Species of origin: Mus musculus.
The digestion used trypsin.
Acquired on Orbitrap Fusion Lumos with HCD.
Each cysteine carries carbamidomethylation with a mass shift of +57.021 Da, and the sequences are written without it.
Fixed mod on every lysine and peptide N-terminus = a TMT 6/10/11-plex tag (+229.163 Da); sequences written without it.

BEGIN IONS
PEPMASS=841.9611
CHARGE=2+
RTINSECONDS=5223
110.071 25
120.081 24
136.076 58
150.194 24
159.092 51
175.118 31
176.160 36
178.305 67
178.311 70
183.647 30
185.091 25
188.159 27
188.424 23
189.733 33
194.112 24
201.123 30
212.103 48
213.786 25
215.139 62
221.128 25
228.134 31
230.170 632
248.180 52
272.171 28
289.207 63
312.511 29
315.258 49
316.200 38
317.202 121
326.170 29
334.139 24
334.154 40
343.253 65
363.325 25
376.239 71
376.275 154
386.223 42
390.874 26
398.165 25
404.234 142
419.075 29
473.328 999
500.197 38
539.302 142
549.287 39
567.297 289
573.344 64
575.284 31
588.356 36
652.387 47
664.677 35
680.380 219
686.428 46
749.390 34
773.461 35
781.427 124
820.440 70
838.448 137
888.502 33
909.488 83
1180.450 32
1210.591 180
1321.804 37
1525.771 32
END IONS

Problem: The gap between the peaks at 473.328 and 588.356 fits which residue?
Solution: Taking the difference yields 115.028, in agreement with aspartate (D), residue mass 115.027.

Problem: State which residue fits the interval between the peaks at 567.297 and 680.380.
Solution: Taking the difference yields 113.083, in agreement with leucine or isoleucine (L/I), residue mass 113.084.

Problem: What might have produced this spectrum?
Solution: SSYLTGAWDPK - secure, 99%

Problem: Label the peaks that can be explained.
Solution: 376.275 -> y1 | 473.328 -> y2 | 588.356 -> y3 | 317.202 -> b1 | 404.234 -> b2 | 567.297 -> b3 | 680.380 -> b4 | 781.427 -> b5 | 838.448 -> b6 | 909.488 -> b7 | 1210.591 -> b9 | 386.223 -> b2-H2O | 549.287 -> b3-H2O | 820.440 -> b6-H2O | 289.207 -> a1 | 376.239 -> a2 | 539.302 -> a3 | 652.387 -> a4 | 215.139 -> LT internal | 136.076 -> immonium Y | 159.092 -> immonium W | 230.170 -> whole tag

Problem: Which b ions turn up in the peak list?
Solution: b1, b2, b3, b4, b5, b6, b7 and b9.